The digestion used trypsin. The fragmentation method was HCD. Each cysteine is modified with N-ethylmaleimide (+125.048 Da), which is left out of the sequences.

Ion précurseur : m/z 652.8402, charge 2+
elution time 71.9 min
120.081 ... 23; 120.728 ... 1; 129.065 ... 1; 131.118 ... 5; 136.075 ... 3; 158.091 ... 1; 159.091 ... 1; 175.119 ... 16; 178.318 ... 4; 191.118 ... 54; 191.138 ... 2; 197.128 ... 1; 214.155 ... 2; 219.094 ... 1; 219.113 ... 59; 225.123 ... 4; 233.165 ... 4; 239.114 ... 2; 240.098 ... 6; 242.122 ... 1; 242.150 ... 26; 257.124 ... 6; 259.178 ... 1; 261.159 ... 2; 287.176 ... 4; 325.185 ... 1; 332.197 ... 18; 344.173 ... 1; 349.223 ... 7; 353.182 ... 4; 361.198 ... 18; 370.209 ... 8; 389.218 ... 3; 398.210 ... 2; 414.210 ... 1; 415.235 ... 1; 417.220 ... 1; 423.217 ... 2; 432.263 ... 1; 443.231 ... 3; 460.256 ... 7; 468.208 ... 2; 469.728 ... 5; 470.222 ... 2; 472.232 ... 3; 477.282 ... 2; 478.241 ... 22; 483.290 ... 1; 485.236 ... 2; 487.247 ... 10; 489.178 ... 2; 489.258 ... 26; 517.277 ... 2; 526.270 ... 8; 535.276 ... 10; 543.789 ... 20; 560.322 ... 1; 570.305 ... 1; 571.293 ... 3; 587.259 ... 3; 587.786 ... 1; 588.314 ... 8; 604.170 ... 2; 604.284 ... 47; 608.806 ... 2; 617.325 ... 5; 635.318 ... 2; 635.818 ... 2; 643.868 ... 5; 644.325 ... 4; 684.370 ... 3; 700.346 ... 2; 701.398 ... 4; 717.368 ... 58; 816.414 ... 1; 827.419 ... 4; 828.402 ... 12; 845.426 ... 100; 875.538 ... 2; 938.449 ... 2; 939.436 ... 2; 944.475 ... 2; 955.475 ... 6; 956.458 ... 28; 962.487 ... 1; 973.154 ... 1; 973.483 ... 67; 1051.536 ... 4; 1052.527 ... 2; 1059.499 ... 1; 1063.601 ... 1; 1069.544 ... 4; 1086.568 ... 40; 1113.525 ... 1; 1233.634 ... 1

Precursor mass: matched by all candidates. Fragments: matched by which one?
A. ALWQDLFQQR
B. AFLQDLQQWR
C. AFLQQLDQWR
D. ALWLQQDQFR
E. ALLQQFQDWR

C
Count of matched b and y ions: 3 for A, 16 for B, 18 for C, 3 for D and 7 for E.

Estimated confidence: 99%
Fragment annotation: y1 175.119, y2 361.198, y3 489.258, y4 604.284, y5 717.368, y6 845.426, y6++ 423.217, y7 973.483, y7++ 487.247, y8 1086.568, y8++ 543.789, y9 1233.634, y9++ 617.325, b2 219.113, b3 332.197, b4 460.256, b5 588.314, b6 701.398, y1-NH3 158.091, y2-NH3 344.173, y3-NH3 472.232, y4-NH3 587.259, y5-NH3 700.346, y6-H2O 827.419, y6-NH3 828.402, y6-H2O++ 414.210, y7-H2O 955.475, y7-NH3 956.458, y7-H2O++ 478.241, y8-NH3 1069.544, y8-NH3++ 535.276, y9-NH3++ 608.806, b4-NH3 443.231, b5-H2O 570.305, b5-NH3 571.293, b6-NH3 684.370, a2 191.118, a4 432.263, a5 560.322, prec-NH3++ 644.325, internal-LQ-CO 214.155, internal-FL-CO 233.165, internal-LQ 242.150, internal-QQ 257.124, internal-FL 261.159, internal-LQQ 370.209, internal-FLQ 389.218, internal-LQQL 483.290, internal-QQLD 485.236, internal-FLQQ 517.277, Imm-F 120.081, Imm-W 159.091